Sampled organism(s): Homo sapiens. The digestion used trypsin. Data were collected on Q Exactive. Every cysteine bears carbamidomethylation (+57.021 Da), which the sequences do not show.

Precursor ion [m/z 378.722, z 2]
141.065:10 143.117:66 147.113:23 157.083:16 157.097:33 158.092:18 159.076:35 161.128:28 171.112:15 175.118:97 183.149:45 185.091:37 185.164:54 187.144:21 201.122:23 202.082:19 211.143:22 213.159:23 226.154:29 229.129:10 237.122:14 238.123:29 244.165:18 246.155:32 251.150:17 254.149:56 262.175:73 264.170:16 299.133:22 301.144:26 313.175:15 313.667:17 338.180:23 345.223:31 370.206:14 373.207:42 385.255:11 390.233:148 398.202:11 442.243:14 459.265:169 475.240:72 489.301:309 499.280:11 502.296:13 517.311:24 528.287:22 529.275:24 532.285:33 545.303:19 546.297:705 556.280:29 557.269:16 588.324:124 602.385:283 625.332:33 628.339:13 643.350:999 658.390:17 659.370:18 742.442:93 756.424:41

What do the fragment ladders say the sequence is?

The precursor m/z of 378.722 at charge 2+ translates to a neutral mass of 755.429 Da.

y ions read from the C-terminal end; the starting point is water plus a proton (19.018):
y1 175.118: +156.100 = R
y2 246.155: +71.037 = A
y3 345.223: +99.068 = V
y4 459.265: +114.042 = N
y5 546.297: +87.032 = S
y6 643.350: +97.053 = P
MH+ - last y ion: 113.09 = L/I

Calculated mass 755.429 Da; matched peptide LPSNVAR. The mass differences alone cannot distinguish L from I.

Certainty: 0.99
Peak annotations:
mz,ion
143.117,int. VA-CO
157.097,int. PS-CO
158.092,y1-NH3+
171.112,int. VA
175.118,y1+
183.149,a2+
185.091,int. PS
202.082,int. SN
211.143,b2+
229.129,y2-NH3+
246.155,y2+
299.133,int. PSN
313.175,y6-H2O++
313.667,y6-NH3++
345.223,y3+
370.206,p-NH3++
398.202,int. PSNV
442.243,y4-NH3+
459.265,y4+
528.287,y5-H2O+
529.275,y5-NH3+
546.297,y5+
643.350,y6+